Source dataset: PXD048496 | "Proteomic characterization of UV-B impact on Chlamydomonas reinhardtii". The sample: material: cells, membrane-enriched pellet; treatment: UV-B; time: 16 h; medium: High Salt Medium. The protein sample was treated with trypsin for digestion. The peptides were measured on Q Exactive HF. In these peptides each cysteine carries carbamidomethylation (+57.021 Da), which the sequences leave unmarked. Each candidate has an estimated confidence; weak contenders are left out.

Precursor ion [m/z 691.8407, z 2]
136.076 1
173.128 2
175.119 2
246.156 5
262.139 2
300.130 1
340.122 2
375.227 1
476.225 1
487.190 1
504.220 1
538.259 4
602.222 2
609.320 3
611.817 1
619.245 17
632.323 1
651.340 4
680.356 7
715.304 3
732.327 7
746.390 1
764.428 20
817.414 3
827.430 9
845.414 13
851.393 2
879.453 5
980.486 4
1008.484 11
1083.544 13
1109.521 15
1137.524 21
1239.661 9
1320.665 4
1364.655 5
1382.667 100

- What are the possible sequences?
  #1 (+27.99)-DRGFDLIYEAR: 85%

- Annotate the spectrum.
  parent = 1382.667, b(9) = 1137.524, y(6) = 764.428, b(5) = 619.245, a(9) = 1109.521, b(7) = 845.414, y(9) = 1083.544, b(8) = 1008.484, y(10) = 1239.661, b(6) = 732.327, y(2) = 246.156, y(7) = 879.453, y(5) = 651.340, y(4) = 538.259, a(8) = 980.486, b(6)-NH3 = 715.304, a(7) = 817.414, b(5)-NH3 = 602.222, y(1) = 175.119, b(3)-NH3 = 340.122, b(4)-NH3 = 487.190, a(4) = 476.225, Y immonium = 136.076, b(4) = 504.220, b(2) = 300.130, y(10)-NH3^2 = 611.817

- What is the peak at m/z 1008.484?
  The signal at m/z 1008.484 corresponds to b(8), namely the first 8 residues (DRGFDLIY), charge 1+.

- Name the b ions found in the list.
  b2, b4, b5, b6, b7, b8 and b9.

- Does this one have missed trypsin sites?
  1, after R2.

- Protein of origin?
  Oxygen-evolving enhancer protein 3, chloroplastic (PSBQ, P12852), residues 65 to 75.